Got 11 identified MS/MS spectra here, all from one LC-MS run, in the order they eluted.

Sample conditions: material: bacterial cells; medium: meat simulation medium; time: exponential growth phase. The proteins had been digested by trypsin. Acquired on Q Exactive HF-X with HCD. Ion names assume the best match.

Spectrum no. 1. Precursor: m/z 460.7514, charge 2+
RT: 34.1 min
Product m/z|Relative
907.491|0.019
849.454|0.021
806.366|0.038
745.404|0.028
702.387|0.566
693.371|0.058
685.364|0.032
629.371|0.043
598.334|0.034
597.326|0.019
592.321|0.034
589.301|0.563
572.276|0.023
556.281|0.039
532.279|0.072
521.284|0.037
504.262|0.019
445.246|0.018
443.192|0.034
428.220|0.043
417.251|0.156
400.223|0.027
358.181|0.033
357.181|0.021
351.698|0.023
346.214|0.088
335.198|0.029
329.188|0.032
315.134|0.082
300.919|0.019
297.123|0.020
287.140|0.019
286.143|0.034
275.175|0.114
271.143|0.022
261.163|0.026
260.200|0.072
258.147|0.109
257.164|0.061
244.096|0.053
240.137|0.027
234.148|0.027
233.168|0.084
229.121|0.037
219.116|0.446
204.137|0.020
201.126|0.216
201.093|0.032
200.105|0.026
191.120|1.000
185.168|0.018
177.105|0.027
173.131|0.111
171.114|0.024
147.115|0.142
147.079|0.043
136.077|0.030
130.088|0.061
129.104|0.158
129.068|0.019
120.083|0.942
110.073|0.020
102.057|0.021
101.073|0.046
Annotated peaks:
mz,ion
147.115,y1 +K
275.175,y2 +Q
346.214,y3 +A
417.251,y4 +A
532.279,y5 +D
589.301,y6 +G
702.387,y7 +L
351.698,y7^2
849.454,y8 +F
219.116,b2 +AF
129.104,y1-18
130.088,y1-17
257.164,y2-18
258.147,y2-17
329.188,y3-17
400.223,y4-17
572.276,y6-17
685.364,y7-17
191.120,a2
171.114,internal LG
200.105,internal AQ
233.168,internal FL-28
244.096,internal GDA
261.163,internal FL
271.143,internal AAQ
286.143,internal LGD
315.134,internal GDAA
357.181,internal LGDA
101.073,Imm-Q
120.083,Imm-F
Best hit: AFLGDAAQK
Match confidence: 99%
Modified residues: none | Chemical formula: C41H65N11O13 | Precursor mass error: +12.9 ppm | Intensity explained: 80%

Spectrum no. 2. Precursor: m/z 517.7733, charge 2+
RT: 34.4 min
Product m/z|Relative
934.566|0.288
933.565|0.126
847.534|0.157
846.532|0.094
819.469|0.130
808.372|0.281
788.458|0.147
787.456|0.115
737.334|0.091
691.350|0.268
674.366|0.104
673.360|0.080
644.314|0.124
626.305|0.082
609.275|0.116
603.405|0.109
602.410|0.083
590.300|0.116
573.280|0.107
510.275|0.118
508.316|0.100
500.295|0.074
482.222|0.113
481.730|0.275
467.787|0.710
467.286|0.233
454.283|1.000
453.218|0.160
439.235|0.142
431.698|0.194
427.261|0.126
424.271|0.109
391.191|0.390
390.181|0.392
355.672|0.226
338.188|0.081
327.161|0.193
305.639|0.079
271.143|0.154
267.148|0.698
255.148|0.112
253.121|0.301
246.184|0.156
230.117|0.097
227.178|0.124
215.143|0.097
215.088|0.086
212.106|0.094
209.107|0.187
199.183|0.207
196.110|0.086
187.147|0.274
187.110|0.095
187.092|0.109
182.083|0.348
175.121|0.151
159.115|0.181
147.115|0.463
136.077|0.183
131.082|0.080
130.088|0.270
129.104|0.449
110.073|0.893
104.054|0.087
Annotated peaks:
mz,ion
175.121,y1 +R
609.275,y5
737.334,y6 +Q
808.372,y7 +A
227.178,b2 +LL
199.183,a2
104.054,Imm-M
Best hit: LLAQMSSER
Match confidence: 90%
Modified residues: none | Chemical formula: C42H75N13O15S | Precursor mass error: +9.1 ppm | Intensity explained: 8%

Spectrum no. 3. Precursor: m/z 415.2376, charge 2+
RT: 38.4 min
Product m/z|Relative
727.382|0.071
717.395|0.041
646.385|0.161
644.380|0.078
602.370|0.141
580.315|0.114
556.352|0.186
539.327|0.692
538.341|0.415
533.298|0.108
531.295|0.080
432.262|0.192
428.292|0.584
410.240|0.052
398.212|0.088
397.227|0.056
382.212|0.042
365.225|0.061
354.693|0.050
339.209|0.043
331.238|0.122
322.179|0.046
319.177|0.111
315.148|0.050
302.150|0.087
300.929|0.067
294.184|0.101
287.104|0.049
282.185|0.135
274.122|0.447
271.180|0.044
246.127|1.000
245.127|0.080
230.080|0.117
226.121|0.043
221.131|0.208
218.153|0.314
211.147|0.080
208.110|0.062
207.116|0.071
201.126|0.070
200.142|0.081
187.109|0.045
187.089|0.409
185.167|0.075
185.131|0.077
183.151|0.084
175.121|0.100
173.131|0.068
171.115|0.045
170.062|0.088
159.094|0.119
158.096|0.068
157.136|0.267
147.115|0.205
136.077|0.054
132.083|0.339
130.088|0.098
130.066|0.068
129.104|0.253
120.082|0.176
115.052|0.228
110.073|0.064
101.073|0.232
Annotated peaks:
mz,ion
147.115,y1 +K
218.153,y2 +A
331.238,y3 +L
428.292,y4 +P
556.352,y5 +Q
274.122,b2 +SW
129.104,y1-18
130.088,y1-17
200.142,y2-18
201.126,y2-17
539.327,y5-17
246.127,a2
282.185,internal PLA
339.209,internal QPL
101.073,Imm-Q
159.094,Imm-W
Best hit: SWQPLAK
Match confidence: 99%
Modified residues: none | Chemical formula: C39H60N10O10 | Precursor mass error: +13.6 ppm | Intensity explained: 47%

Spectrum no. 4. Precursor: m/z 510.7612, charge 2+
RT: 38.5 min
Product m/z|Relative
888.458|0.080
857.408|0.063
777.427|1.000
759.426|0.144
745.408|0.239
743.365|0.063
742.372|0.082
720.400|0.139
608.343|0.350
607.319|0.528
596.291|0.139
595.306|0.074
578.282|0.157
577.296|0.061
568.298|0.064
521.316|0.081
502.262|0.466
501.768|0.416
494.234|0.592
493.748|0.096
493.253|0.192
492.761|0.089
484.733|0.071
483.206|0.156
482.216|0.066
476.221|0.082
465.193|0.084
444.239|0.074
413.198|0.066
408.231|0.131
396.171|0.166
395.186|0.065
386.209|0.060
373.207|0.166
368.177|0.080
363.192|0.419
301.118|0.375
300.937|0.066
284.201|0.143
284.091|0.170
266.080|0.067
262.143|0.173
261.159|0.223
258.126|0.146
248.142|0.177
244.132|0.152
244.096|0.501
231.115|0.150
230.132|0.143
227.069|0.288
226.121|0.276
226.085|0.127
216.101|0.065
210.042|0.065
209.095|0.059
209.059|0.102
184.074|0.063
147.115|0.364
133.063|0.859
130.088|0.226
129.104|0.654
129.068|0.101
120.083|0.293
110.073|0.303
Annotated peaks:
mz,ion
147.115,y1 +K
262.143,y2 +D
363.192,y3 +T
494.234,y4 +M
607.319,y5 +I
720.400,y6 +L
777.427,y7 +G
244.096,b2 +DQ
301.118,b3 +G
129.104,y1-18
130.088,y1-17
244.132,y2-18
476.221,y4-18
888.458,y8-17
444.239,y8-18^2
226.085,b2-18
227.069,b2-17
284.091,b3-17
216.101,a2
284.201,internal GLI
Best hit: DQGLIMTDK
Match confidence: 99%
Modified residues: none | Chemical formula: C42H73N11O16S | Precursor mass error: +11.8 ppm | Intensity explained: 47%
Likely co-fragmented peptide: QFHSLFNK/2 at m/z 510.77, with y2 261.159, y3 408.231, b3 413.198, y4 521.316, y5 608.343, y6 745.408

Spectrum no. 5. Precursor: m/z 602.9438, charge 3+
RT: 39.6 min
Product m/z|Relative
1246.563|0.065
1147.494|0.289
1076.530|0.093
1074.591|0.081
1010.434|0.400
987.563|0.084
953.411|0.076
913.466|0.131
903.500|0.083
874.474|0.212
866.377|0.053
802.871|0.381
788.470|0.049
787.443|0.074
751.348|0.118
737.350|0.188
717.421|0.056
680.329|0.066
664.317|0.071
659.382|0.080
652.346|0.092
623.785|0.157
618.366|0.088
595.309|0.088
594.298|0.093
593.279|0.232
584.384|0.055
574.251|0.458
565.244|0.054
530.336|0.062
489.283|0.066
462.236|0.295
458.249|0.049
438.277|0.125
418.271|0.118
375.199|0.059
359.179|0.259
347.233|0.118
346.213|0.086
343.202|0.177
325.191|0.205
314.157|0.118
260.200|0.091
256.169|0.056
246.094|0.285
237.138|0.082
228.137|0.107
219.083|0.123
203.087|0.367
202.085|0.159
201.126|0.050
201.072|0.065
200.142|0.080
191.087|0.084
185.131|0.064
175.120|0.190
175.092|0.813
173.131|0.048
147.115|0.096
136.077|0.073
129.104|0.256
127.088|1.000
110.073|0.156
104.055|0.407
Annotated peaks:
mz,ion
175.120,y1 +R
375.199,y3 +AE
462.236,y4 +S
593.279,y5 +M
664.317,y6 +A
751.348,y7 +S
866.377,y8 +D
953.411,y9 +S
1010.434,y10 +G
1147.494,y11 +H
574.251,y11^2
1246.563,y12 +V
623.785,y12^2
680.329,y13^2 +I
737.350,y14^2 +N
802.871,y15^2 +M
203.087,b2 +AM
565.244,y11-18^2
175.092,a2
200.142,internal NI-28
228.137,internal NI
237.138,internal VH
246.094,internal MN
359.179,internal MNI
458.249,internal MNIV
104.055,Imm-M
110.073,Imm-H
Best hit: AMMNIVHGSDSAMSAER
Match confidence: 99%
Modified residues: none | Chemical formula: C71H119N23O26S3 | Precursor mass error: +13.1 ppm | Intensity explained: 56%
Likely co-fragmented peptide: MSLSQEALAQK/2 at m/z 603.32, with y1 147.115, b2 219.083, y3 346.213, y5 530.336, y6 659.382, y7 787.443, y8 874.474, y9 987.563, y10 1074.591

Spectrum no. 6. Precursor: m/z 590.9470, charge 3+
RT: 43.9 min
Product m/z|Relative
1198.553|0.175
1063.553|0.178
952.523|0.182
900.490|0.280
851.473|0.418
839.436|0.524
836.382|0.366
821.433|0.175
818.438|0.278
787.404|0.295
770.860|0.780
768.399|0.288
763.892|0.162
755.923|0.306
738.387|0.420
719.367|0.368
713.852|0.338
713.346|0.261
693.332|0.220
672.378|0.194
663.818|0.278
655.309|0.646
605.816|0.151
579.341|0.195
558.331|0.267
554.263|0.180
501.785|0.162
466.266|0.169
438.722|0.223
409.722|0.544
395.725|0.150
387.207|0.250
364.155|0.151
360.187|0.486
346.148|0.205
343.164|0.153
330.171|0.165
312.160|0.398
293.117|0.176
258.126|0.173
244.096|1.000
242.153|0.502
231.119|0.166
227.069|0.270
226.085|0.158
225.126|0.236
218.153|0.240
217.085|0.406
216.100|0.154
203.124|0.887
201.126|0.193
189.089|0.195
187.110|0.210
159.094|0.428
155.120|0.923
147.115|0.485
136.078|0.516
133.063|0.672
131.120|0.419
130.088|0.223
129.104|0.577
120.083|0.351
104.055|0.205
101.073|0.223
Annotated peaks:
mz,ion
147.115,y1 +K
693.332,y7
821.433,y8 +K
1198.553,y11 +DFD
663.818,y12^2 +Q
713.346,y13^2 +V
770.860,y14^2 +D
836.382,y15^2 +M
231.119,b2 +VM
346.148,b3 +D
129.104,y1-18
130.088,y1-17
203.124,a2
101.073,Imm-Q
104.055,Imm-M
120.083,Imm-F
713.852,y13^2 M+1
Best hit: VMDVQDFDKGAAESMK
Match confidence: 90%
Modified residues: none | Chemical formula: C74H119N19O27S2 | Precursor mass error: +12.8 ppm | Intensity explained: 28%
Likely co-fragmented peptide: DQVTDFYLDNPGEKK/3 at m/z 590.29, with b2 244.096, b3 343.164, y5 558.331, y6 672.378, y7 787.404, y8 900.490, y9 1063.553

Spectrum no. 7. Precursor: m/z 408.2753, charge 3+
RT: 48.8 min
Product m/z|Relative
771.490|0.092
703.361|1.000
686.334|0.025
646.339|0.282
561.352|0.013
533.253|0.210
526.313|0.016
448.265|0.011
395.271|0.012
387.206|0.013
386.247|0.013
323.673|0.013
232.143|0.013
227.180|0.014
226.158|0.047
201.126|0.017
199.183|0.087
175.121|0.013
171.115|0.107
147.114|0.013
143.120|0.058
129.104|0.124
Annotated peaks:
mz,ion
147.114,y1 +K
448.265,y4 +AMV
561.352,y5 +I
771.490,y7 +PI
386.247,y7^2
227.180,b2 +II
129.104,y1-18
199.183,a2
Best hit: IIPKPIIAMVK
Match confidence: 90%
Modified residues: none | Chemical formula: C59H107N13O12S | Precursor mass error: +12.9 ppm | Intensity explained: 17%

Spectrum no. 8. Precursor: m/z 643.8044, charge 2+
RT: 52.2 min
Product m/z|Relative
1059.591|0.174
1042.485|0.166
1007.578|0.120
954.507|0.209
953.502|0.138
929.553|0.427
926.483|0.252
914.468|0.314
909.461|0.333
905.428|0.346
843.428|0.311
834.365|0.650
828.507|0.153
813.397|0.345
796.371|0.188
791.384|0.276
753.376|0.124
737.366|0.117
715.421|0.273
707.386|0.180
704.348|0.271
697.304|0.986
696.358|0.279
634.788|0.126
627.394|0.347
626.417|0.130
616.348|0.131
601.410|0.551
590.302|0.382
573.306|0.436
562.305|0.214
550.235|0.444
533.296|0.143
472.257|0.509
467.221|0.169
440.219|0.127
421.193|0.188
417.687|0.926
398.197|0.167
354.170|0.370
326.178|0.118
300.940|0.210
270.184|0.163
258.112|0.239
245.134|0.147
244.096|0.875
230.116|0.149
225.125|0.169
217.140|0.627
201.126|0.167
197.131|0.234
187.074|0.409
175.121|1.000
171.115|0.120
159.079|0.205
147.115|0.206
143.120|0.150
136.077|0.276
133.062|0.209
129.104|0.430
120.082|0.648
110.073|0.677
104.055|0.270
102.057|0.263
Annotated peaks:
mz,ion
175.121,y1 +R
421.193,y3 +MD
550.235,y4 +E
697.304,y5 +F
834.365,y6 +H
417.687,y6^2
467.221,y7^2 +V
225.125,b2 +[-17.0265]-QL
354.170,b3 +E
590.302,b5 +VH
737.366,b6 +F
197.131,a2
326.178,a3
562.305,a5
102.057,Imm-E
104.055,Imm-M
110.073,Imm-H
120.082,Imm-F
Best hit: [-17.0265]-QLEVHFEMDR
Match confidence: 99%
Modified residues: cyclisation to pyroglutamate on the N-terminus | Chemical formula: C56H83N15O18S | Precursor mass error: +14.1 ppm | Intensity explained: 39%
Likely co-fragmented peptide: QFSHLEAIVNSMTPAER/3 at m/z 644.00, with y4 472.257, y5 573.306, y6 704.348, y7 791.384, b7 813.397, y8 905.428, b8 926.483

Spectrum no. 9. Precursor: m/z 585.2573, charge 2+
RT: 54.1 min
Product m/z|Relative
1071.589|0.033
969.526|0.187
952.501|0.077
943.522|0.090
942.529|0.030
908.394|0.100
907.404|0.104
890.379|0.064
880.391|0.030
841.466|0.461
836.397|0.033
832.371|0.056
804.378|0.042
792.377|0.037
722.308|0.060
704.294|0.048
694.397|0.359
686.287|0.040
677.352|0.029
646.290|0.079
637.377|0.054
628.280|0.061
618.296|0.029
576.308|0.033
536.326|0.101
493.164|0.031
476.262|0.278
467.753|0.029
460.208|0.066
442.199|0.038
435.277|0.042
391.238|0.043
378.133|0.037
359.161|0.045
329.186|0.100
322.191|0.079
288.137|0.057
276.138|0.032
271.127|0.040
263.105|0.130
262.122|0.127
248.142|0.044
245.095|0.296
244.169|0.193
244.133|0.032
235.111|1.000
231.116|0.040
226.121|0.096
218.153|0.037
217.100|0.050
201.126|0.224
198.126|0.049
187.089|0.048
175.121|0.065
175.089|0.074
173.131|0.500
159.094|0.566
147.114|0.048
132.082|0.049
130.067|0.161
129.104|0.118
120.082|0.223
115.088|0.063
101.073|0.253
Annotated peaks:
mz,ion
262.122,y2 +WG
677.352,y5 +KTW
792.377,y6 +D
907.404,y7 +D
263.105,b2 +DF
378.133,b3 +D
493.164,b4 +D
722.308,b6 +KT
908.394,b7 +W
245.095,b2-18
704.294,b6-18
890.379,b7-18
235.111,a2
880.391,a7
359.161,internal DDK
460.208,internal DDKT
120.082,Imm-F
159.094,Imm-W
Best hit: DFDDKTWWG
Match confidence: 99%
Modified residues: none | Chemical formula: C55H68N12O17 | Precursor mass error: +15.0 ppm | Intensity explained: 39%

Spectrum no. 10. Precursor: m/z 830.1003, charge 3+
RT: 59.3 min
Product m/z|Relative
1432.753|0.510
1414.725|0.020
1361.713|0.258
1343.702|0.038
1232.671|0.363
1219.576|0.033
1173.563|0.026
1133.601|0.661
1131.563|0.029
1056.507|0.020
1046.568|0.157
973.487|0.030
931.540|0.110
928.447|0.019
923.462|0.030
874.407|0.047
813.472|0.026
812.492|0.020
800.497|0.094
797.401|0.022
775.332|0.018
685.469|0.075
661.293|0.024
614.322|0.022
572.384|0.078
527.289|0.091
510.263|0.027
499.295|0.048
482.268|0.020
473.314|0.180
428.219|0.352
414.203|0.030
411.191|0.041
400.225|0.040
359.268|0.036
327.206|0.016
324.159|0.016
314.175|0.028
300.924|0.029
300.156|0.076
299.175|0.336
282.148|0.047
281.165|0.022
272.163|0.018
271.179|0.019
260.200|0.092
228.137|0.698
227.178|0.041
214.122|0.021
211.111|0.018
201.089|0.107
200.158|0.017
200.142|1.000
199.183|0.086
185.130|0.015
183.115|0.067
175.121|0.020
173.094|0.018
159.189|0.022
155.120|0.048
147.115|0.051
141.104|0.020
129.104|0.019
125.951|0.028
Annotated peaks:
mz,ion
175.121,y1 +R
797.401,y7
928.447,y8 +M
1056.507,y9 +Q
1219.576,y10 +Y
923.462,y16^2
1131.563,y20^2
227.178,b2 +LI
199.183,a2
Best hit: LITDTVGQLSQIYQMGEGLEHR
Match confidence: 90%
Modified residues: none | Chemical formula: C107H174N30O36S | Precursor mass error: +14.6 ppm | Intensity explained: 5%

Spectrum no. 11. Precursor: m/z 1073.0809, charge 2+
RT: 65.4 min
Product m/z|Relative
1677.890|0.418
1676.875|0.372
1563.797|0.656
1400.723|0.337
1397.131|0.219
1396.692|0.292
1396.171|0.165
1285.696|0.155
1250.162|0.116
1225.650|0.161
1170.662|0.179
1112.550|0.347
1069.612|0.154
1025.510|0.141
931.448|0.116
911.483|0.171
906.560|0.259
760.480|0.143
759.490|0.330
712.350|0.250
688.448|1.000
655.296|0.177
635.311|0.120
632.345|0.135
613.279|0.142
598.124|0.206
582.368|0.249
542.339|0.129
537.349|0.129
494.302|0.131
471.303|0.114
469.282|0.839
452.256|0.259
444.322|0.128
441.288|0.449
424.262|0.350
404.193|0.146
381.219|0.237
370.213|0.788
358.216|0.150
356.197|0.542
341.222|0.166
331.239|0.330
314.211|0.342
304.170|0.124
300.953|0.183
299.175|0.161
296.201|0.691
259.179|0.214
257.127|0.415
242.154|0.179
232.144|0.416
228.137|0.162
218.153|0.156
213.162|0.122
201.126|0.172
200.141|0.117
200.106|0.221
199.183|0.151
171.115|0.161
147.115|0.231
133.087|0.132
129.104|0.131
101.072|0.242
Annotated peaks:
mz,ion
147.115,y1 +K
218.153,y2 +A
331.239,y3 +L
444.322,y4 +I
688.448,y6 +PF
759.490,y7 +A
906.560,y8 +F
1069.612,y9 +Y
1170.662,y10 +T
1285.696,y11 +D
1400.723,y12 +D
1563.797,y13 +Y
1676.875,y14 +I
171.115,b2 +LG
242.154,b3 +A
370.213,b4 +Q
469.282,b5 +V
582.368,b6 +I
129.104,y1-18
200.141,y2-18
201.126,y2-17
314.211,y3-17
452.256,b5-17
441.288,a5
200.106,internal AQ
213.162,internal VI
228.137,internal QV
257.127,internal GAQ
299.175,internal AQV
341.222,internal QVI
356.197,internal GAQV
358.216,internal PFI
471.303,internal PFIL
542.339,internal PFILA
101.072,Imm-Q
1677.890,y14 M+1
Best hit: LGAQVIYDDTYFAPFILAK
Match confidence: 99%
Modified residues: none | Chemical formula: C104H153N21O28 | Precursor mass error: +13.0 ppm | Intensity explained: 65%